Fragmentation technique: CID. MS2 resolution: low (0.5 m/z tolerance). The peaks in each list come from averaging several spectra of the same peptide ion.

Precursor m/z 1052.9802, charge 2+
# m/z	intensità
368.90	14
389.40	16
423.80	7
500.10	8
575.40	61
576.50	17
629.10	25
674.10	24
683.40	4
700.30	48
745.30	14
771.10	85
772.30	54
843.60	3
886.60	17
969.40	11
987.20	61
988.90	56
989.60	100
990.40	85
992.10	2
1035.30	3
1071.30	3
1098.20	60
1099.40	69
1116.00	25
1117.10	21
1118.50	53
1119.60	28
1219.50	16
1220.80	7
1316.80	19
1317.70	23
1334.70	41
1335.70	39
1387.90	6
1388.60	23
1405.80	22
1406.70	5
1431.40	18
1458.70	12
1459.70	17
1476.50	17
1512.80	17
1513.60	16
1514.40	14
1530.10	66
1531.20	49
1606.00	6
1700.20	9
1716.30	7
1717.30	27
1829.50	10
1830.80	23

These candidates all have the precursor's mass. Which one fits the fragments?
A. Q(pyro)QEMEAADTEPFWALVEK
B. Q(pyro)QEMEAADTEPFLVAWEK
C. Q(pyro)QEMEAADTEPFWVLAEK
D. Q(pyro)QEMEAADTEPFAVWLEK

D. Matched b and y ions: 17 for A, 17 for B, 17 for C and 22 for D.

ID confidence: 0.99
Fragment assignments:
y(8): 989.60
b(7): 771.10
b(10)-NH3: 1099.40
b(9): 987.20
y(4): 575.40
b(10)-H2O: 1098.20
y(9): 1118.50
b(6): 700.30
y(11): 1334.70
y(11) M+1: 1335.70
y(9) M+1: 1119.60
b(5): 629.10
y(5): 674.10
y(12)-NH3: 1388.60
y(11)-NH3: 1317.70
y(12): 1405.80
b(13): 1431.40
y(13)-NH3: 1459.70
y(13): 1476.50
y(4) M+1: 576.50
y(10): 1219.50
y(3): 389.40
y(6): 745.30
b(3): 368.90
y(13)-H2O: 1458.70
b(9)-H2O: 969.40
b(16): 1829.50
b(4): 500.10
y(12) M+1: 1406.70
b(6)-NH3: 683.40